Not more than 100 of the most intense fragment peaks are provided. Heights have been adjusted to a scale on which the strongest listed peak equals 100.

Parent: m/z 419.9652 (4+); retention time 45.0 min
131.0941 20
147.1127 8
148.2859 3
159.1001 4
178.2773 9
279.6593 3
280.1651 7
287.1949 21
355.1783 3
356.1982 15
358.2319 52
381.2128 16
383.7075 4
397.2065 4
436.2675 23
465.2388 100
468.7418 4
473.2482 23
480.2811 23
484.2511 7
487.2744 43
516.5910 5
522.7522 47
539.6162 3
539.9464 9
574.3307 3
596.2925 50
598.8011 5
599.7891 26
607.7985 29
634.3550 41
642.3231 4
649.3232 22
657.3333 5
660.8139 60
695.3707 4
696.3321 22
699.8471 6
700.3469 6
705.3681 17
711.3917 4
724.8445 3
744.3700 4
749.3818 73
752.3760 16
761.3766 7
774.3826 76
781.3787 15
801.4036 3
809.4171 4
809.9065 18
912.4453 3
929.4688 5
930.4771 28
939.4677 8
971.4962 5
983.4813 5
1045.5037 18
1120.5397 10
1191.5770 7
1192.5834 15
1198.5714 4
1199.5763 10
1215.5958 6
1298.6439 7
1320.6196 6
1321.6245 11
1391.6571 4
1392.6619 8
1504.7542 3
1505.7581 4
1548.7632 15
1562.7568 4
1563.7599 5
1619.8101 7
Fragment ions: {"147.1127": "y1", "574.3307": "y5", "711.3917": "y6", "131.0941": "z1", "287.1949": "z2", "358.2319": "z3", "487.2744": "z4", "279.6593": "z5^2", "695.3707": "z6", "383.7075": "z7^2", "929.4688": "z8", "465.2388": "z8^2", "522.7522": "z9^2", "1198.5714": "z11", "599.7891": "z11^2", "649.3232": "z12^2", "699.8471": "z13^2", "781.3787": "z14^2", "280.1651": "c2", "381.2128": "c3", "480.2811": "c4", "634.3550": "c6", "749.3818": "c7", "912.4453": "c8", "983.4813": "c9", "1120.5397": "c10", "1191.5770": "c11", "596.2925": "c11^2", "1320.6196": "c12", "660.8139": "c12^2", "1391.6571": "c13", "696.3321": "c13^2", "774.3826": "c14^2", "516.5910": "c14^3", "930.4771": "z8+1", "1045.5037": "z9+1", "1199.5763": "z11+1", "1298.6439": "z12+1", "1562.7568": "z14+1", "700.3469": "z13^2 isotope", "1563.7599": "z14+1 isotope"}
Peptide call: VYTVGPDYAHAEARK
Reliability: 99%
Elemental formula: C75H113N21O23
Calculated mass: 1675.8318 Da
Error: -0.1 ppm
Cleavages seen: 13 of 14
Neutral mass: 1675.832 Da

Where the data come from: Sample from Mus musculus. Cross-linking mass spectrometry of mouse hippocampal synaptosomes cross-linked with DSSO to map synaptic protein complexes. Three biologically independent replicates were analysed, each fractionated by strong cation exchange. Sample details: material: hippocampal synaptosomes; treatment: DSSO cross-linking. The peptides result from digestion with trypsin. Recorded with ETD fragmentation (instrument: LTQ Orbitrap).